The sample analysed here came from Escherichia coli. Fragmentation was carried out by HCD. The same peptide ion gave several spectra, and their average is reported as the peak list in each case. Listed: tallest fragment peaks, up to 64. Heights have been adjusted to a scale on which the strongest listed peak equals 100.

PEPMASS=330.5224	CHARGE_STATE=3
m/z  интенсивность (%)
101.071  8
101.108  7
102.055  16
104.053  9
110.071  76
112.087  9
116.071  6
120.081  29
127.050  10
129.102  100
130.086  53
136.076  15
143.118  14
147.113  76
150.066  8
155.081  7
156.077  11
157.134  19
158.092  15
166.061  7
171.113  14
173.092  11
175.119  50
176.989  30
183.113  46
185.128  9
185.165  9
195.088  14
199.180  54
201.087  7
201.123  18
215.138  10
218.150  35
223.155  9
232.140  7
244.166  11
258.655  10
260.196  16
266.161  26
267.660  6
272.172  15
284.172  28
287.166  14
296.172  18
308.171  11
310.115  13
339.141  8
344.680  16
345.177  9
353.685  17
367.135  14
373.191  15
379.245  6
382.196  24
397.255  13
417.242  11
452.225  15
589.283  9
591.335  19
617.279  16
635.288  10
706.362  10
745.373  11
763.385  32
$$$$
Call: IIGN[Deamidated]GHLHK (99%)
PTMs: deamidation on N4 | Theoretical neutral mass: 988.5454 Da | Cleavages seen: 6 of 8 | Source protein: Isoleucine--tRNA ligase (ileS, P00956) | Location: 172-180 | Taxon: Escherichia coli
Peaks accounted for: {"y1": 147.113, "y2": 284.172, "y3": 397.255, "y4 2+": 267.660, "y5": 591.335, "y5 2+": 296.172, "y7": 763.385, "y7 2+": 382.196, "y1-H2O": 129.102, "y1-NH3": 130.086, "y2-H2O": 266.161, "y3-H2O": 379.245, "a2": 199.180, "internal-GHL": 308.171, "internal-N[Deamidated]GH": 310.115, "internal-GN[Deamidated]GH": 367.135, "K immonium": 101.108, "H immonium": 110.071}